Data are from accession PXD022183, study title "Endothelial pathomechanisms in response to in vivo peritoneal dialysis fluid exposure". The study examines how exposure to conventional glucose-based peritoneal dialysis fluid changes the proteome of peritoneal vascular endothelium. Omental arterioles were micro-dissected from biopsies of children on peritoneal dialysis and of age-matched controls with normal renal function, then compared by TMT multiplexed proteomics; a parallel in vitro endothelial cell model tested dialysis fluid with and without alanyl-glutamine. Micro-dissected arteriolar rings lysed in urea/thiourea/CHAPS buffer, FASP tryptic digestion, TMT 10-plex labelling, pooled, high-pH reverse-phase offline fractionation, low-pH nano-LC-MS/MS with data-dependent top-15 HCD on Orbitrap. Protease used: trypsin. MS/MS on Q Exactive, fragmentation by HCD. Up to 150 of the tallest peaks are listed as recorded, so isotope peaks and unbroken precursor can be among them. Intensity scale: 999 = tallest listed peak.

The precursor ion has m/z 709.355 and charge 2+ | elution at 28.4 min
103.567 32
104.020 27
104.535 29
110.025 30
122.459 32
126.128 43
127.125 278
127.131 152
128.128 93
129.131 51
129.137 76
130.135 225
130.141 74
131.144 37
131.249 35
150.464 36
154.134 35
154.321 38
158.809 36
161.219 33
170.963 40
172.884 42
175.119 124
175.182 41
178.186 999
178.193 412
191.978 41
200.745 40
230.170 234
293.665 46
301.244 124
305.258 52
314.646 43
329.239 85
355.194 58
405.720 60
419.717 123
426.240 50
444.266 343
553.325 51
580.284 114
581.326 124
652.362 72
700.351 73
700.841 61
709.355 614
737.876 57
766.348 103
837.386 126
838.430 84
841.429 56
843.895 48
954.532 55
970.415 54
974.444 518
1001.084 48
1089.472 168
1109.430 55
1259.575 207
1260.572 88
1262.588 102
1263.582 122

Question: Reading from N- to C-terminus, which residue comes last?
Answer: R (arginine).

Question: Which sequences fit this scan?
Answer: {"(+229.16)-VDHAGEYGANR": "very high, 99%"}

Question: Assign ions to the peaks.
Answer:
reporter ion: 126.128
reporter ion: 127.125
reporter ion: 127.131
reporter ion: 128.128
reporter ion: 129.131
reporter ion: 129.137
reporter ion: 130.135
reporter ion: 130.141
reporter ion: 131.144
y(1): 175.119
cleaved tag: 230.170
a(1): 301.244
b(1): 329.239
b(5)²⁺: 355.194
b(6)²⁺: 419.717
b(2): 444.266
a(3): 553.325
y(5): 580.284
b(3): 581.326
b(4): 652.362
prec-H2O²⁺: 700.351
prec-NH3²⁺: 700.841
prec²⁺: 709.355
y(7): 766.348
y(8): 837.386
b(6): 838.430
y(9): 974.444
y(10): 1089.472

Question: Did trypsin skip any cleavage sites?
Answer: There are none.